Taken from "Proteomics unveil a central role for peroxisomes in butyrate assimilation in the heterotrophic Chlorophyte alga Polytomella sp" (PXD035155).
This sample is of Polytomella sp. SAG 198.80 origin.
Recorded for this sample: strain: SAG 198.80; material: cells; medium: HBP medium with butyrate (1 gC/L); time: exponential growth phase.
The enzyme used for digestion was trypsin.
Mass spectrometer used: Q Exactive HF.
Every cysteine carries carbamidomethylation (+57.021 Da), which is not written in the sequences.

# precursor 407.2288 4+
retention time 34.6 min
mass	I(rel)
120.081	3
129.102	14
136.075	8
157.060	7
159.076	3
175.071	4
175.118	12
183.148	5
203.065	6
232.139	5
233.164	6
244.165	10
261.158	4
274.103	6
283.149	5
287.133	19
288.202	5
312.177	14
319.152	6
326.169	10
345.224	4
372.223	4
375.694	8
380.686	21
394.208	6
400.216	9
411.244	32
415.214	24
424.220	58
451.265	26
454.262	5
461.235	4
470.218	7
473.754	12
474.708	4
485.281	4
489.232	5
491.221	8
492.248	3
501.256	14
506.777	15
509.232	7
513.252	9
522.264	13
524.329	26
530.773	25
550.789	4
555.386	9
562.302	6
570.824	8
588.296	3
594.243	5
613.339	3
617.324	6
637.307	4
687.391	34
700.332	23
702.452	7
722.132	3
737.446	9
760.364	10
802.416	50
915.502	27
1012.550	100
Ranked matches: {"SDALVKPLDYLVHR": 0.99}
PTMs: none
Theoretical neutral mass: 1624.8937 Da
Precursor mass error: -4.7 ppm
Share of listed intensity explained: 44%
Bond coverage: 11 of 13
Source protein: Uncharacterized protein (PPAR00522_LOCUS11348, A0A7S0UYM3)
Location: 96-109
Measured neutral mass: 1624.886 Da
Stretches of unproven order: S1-D2, L4-V5
Explained peaks: 1012.550 = y8 | 802.416 = y6 | 687.391 = y5 | 411.244 = y3 | 915.502 = y7 | 524.329 = y4 | 506.777 = y8++ | 312.177 = y2 | 175.118 = y1 | 326.169 = int(PLD) | 136.075 = immonium Y | 570.824 = y9++ | 203.065 = b2 | 274.103 = b3 | 489.232 = int(PLDY) | 454.262 = int(KPLD) | 175.071 = a2